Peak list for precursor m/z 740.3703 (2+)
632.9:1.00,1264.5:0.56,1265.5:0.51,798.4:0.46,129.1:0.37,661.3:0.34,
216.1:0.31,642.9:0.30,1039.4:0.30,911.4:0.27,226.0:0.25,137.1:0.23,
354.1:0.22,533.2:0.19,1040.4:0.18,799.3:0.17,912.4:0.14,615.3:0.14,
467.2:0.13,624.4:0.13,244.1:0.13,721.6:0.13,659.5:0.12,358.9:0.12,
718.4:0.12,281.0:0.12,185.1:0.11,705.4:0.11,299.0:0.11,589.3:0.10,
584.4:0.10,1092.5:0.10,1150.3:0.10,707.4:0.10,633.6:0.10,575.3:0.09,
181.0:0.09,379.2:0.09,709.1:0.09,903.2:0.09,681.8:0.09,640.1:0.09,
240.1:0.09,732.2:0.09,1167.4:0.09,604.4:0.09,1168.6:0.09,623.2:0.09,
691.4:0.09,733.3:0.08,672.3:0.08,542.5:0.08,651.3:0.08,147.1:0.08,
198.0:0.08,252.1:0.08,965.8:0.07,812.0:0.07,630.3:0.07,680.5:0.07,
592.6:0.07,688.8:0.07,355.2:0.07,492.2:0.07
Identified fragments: 185.1 [y1 +R[+10.0083]], 533.2 [y4 +GQY], 661.3 [y5 +Q], 798.4 [y6 +H], 911.4 [y7 +L], 1039.4 [y8 +Q], 1167.4 [y9 +Q], 584.4 [y9^2+], 1264.5 [y10 +P], 632.9 [y10^2+], 216.1 [b2 +SQ], 198.0 [b2-H2O], 799.3 [y6 isotope], 912.4 [y7 isotope], 1040.4 [y8 isotope], 1265.5 [y10 isotope]
Top hit: SQPQQLHQGQYR[+10.0083]
Match probability: 99%
Competing matches: -
Modifications: a heavy SILAC label on R12; Molecular formula: C56[13C]6H96N18[15N]4O20; Theoretical neutral mass: 1478.7254 Da; Error: +0.4 ppm; Share of listed intensity explained: 47%; Cleavages seen: 8 of 11; Source protein: Tudor domain-containing protein 3 (TDRD3, Q9H7E2); Protein positions: 291-302; Species: Homo sapiens; Order taken from the database: S1-Q2, G9-Y11

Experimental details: Source species: Homo sapiens. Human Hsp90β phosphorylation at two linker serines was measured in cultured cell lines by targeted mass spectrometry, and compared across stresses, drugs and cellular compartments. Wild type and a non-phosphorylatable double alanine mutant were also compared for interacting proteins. Instrument used: Orbitrap Fusion. MS2 resolution: low (0.5 m/z tolerance).